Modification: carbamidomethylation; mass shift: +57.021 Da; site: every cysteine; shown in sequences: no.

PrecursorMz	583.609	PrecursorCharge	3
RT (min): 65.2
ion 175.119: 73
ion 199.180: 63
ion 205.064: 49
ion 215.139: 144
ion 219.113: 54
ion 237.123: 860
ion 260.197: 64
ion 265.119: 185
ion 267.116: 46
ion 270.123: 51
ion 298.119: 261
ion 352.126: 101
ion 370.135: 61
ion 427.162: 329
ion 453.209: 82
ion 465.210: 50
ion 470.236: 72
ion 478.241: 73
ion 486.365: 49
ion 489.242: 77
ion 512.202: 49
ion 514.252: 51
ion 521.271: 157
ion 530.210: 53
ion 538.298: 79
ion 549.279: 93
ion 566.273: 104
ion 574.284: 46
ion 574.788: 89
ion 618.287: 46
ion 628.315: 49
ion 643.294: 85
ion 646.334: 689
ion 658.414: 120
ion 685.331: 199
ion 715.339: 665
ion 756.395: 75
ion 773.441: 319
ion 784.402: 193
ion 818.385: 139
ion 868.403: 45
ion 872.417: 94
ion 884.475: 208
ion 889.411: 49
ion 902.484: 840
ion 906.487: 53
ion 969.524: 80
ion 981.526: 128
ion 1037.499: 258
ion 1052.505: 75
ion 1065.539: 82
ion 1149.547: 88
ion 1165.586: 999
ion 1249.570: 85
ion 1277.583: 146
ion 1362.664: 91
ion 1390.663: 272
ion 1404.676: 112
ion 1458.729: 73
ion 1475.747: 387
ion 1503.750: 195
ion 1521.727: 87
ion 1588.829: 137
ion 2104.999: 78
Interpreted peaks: 175.12 (y1), 478.24 (y4), 549.28 (y5), 646.33 (y6), 818.39 (y8), 628.32 (b5), 685.33 (b6), 784.40 (b7)
Likeliest peptide: HLETFGVM[Oxidation]GDPATAMR - 0.90
Modifications: oxidation on M8
Calculated monoisotopic mass: 1747.8022 Da
Intensity explained: 14%
Bonds covered: 8 of 15
Protein: Tyrosinase copper-binding domain-containing protein (g.24547, A0A1B6ERM2)
Position in protein: 291-306
Neutral mass: 1747.805 Da
Residues the ladder does not order: H1-F5, G9-D10, T13-M15
Likely also present: TYEDGDLIIK (2+), giving 260.20 (y2), 265.12 (b2), 486.37 (y4), 658.41 (y6), 773.44 (y7), 902.48 (y8)

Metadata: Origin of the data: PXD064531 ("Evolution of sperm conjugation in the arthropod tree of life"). Experimental condition: organism: Cuerna striata; material: spermatostyles (pooled from several males); extract: SDS-PAGE gel slice, in-gel tryptic digest; fraction: gel slice 2. Cleavage enzyme: trypsin. The peptides were measured on Orbitrap Fusion Lumos.